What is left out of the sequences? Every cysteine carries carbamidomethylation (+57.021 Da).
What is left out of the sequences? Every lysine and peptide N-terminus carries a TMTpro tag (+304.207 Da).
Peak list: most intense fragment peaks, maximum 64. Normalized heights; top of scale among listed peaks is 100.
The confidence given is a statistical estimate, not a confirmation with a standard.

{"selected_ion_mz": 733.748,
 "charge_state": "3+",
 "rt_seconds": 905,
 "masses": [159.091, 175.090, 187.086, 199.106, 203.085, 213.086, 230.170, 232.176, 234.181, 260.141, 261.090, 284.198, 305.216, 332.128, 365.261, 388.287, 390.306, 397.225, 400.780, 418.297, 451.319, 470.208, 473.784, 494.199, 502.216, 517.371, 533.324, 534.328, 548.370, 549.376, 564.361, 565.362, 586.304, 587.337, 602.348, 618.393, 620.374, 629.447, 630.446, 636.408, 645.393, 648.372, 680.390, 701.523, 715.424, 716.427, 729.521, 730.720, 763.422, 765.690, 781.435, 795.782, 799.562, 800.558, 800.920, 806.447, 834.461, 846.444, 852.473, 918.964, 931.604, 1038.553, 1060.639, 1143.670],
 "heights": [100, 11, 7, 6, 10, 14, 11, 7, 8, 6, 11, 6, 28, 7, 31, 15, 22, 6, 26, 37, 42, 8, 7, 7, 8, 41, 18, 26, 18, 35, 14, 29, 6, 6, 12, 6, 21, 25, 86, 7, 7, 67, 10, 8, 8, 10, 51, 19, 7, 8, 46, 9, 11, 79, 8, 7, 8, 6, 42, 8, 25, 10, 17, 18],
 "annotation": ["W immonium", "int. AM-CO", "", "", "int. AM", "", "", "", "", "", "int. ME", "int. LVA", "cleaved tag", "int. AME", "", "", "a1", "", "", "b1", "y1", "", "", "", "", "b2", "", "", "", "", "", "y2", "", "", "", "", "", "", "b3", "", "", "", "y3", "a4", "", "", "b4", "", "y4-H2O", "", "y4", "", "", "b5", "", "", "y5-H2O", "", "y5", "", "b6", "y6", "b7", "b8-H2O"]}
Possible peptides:
  IVLVAMETWATDNK (prob. 99%)
PTMs: only the fixed ones; Calculated mass: 2198.2266 Da; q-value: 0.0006; Source protein: Disintegrin and metalloproteinase domain-containing protein 22 (ADAM22, Q9P0K1); Species: Homo sapiens; Measured neutral mass: 2198.222 Da; Residues whose order the peaks leave open: none

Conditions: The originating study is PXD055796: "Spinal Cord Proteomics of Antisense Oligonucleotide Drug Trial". organism=Homo sapiens. Experimental condition: run type: fraction series; material: spinal cord tissue; extract: high-pH reversed-phase peptide fraction; fraction: 25. The protease here was trypsin. Recorded with HCD fragmentation (instrument: Orbitrap Astral).